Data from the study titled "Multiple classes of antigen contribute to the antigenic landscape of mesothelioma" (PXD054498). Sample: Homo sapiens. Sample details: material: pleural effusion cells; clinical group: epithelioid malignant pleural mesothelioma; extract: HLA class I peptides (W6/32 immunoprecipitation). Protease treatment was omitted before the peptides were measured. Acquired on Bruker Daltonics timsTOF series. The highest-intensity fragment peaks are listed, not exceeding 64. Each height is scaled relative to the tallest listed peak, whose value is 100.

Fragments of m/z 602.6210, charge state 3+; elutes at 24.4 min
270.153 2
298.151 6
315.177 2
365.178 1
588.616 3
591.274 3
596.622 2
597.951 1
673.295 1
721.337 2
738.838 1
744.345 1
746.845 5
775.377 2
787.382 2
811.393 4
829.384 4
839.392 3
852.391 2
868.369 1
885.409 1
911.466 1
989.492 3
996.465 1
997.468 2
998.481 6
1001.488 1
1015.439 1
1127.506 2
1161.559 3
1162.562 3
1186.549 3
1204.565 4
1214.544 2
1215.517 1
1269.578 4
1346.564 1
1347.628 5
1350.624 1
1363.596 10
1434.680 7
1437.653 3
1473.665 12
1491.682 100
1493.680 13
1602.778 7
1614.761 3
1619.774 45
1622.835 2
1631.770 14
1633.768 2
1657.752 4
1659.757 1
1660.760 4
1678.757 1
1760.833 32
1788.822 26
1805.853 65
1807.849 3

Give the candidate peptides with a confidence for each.
WKGSWYSMRKMSMK
Probability correct: 99%

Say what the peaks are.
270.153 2 ?
298.151 6 b(2)-NH3
315.177 2 b(2)
365.178 1 y(3)
588.616 3 ?
591.274 3 ?
596.622 2 parent-H2O^3
597.951 1 ?
673.295 1 ?
721.337 2 b(11)^2
738.838 1 ?
744.345 1 ?
746.845 5 ?
775.377 2 ?
787.382 2 ?
811.393 4 ?
829.384 4 ?
839.392 3 ?
852.391 2 ?
868.369 1 ?
885.409 1 ?
911.466 1 y(7)
989.492 3 ?
996.465 1 ?
997.468 2 ?
998.481 6 y(8)
1001.488 1 ?
1015.439 1 ?
1127.506 2 ?
1161.559 3 y(9)
1162.562 3 y(9) iso1
1186.549 3 ?
1204.565 4 ?
1214.544 2 ?
1215.517 1 ?
1269.578 4 ?
1346.564 1 ?
1347.628 5 y(10)
1350.624 1 ?
1363.596 10 ?
1434.680 7 y(11)
1437.653 3 ?
1473.665 12 y(12)-H2O
1491.682 100 y(12)
1493.680 13 ?
1602.778 7 y(13)-NH3
1614.761 3 ?
1619.774 45 y(13)
1622.835 2 ?
1631.770 14 a(13)
1633.768 2 ?
1657.752 4 ?
1659.757 1 b(13)
1660.760 4 ?
1678.757 1 ?
1760.833 32 ?
1788.822 26 ?
1805.853 65 parent
1807.849 3 ?